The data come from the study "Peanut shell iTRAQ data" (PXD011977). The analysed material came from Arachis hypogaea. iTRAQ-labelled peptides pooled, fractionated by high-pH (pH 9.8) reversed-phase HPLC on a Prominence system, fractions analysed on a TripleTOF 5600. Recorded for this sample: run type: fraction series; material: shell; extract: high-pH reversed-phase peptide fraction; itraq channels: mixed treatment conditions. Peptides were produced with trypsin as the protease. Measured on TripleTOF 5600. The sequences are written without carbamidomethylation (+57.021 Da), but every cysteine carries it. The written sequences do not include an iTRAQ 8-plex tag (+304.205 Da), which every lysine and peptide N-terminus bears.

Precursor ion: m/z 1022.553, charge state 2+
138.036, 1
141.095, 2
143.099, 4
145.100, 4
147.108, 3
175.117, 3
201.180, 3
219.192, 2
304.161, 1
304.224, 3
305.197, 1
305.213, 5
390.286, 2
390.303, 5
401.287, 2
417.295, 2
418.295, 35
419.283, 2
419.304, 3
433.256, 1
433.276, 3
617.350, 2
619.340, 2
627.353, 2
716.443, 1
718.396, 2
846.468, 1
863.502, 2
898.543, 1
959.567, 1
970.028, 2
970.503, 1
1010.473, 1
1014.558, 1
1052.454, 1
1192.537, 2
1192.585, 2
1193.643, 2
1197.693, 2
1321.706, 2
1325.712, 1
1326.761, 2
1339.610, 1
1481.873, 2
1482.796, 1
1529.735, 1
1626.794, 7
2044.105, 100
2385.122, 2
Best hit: QEGVGALWTGIGPNIAR at M+1 (40%); or anything else (60%)
Fragment matches: 175.12 [y1], 627.35 [y6], 1197.69 [y11], 1325.71 [y13], 433.28 [b1], 619.34 [b3], 718.40 [b4], 846.47 [b6], 305.21 [cleaved tag]